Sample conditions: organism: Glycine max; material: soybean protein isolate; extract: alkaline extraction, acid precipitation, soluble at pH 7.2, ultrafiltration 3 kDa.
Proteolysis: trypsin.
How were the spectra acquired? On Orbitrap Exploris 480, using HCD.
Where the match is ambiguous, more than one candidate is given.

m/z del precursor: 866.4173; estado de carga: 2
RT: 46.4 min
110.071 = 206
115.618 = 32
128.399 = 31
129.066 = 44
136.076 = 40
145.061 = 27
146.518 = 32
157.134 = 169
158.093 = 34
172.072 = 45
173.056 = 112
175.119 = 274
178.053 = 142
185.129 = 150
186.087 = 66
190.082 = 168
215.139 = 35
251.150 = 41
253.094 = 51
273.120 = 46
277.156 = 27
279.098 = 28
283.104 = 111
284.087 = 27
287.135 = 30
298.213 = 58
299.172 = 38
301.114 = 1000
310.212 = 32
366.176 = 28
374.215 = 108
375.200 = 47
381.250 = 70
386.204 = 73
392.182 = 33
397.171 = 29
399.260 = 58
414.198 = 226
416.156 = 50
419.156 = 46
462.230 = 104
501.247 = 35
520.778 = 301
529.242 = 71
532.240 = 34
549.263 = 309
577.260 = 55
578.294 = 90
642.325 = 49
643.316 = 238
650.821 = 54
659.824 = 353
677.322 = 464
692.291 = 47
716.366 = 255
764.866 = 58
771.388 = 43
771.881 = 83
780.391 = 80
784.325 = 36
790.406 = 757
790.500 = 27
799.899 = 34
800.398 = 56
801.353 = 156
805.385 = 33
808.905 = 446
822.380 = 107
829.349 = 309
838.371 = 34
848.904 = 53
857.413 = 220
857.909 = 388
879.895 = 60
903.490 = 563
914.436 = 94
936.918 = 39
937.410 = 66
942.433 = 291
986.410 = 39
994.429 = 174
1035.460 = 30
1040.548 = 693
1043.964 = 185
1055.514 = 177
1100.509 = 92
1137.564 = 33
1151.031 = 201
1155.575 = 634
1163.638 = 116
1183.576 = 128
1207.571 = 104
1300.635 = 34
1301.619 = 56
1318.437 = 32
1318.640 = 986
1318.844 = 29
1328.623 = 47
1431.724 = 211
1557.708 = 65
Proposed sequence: DGQIYDHLLQSSAER
Probability: 0.99
PTMs: none | Error: -1.3 ppm | Intensity explained: 78% | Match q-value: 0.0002 | Observed mass: 1730.820 Da | Residues the ladder does not order: A13-E14
Fragment matches:
110.071 → immonium H
136.076 → immonium Y
145.061 → a2
158.093 → y1-NH3
173.056 → b2
175.119 → y1
186.087 → internal-GQ
251.150 → internal-HL
253.094 → internal-DH
273.120 → a3
277.156 → internal-IY
279.098 → internal-YD
283.104 → b3-H2O
284.087 → b3-NH3
287.135 → y2-NH3
299.172 → internal-GQI
301.114 → b3
366.176 → internal-DHL
375.200 → y3
386.204 → a4
392.182 → internal-IYD
397.171 → b4-NH3
414.198 → b4
416.156 → internal-YDH
462.230 → y4
520.778 → y9^2
529.242 → internal-IYDH
532.240 → y5-NH3
549.263 → y5
577.260 → b5
578.294 → y10^2
650.821 → y11-H2O^2
659.824 → y11^2
677.322 → y6
692.291 → b6
716.366 → y12^2
771.388 → y13-H2O^2
771.881 → y13-NH3^2
780.391 → y13^2
790.406 → y7
799.899 → y14-H2O^2
800.398 → y14-NH3^2
801.353 → a7
808.905 → y14^2
829.349 → b7
857.413 → precursor-H2O^2
857.909 → precursor-NH3^2
903.490 → y8
914.436 → a8
942.433 → b8
1040.548 → y9
1055.514 → b9
1137.564 → y10-H2O
1155.575 → y10
1183.576 → b10
1300.635 → y11-H2O
1301.619 → y11-NH3
1318.640 → y11
1431.724 → y12
1557.708 → b14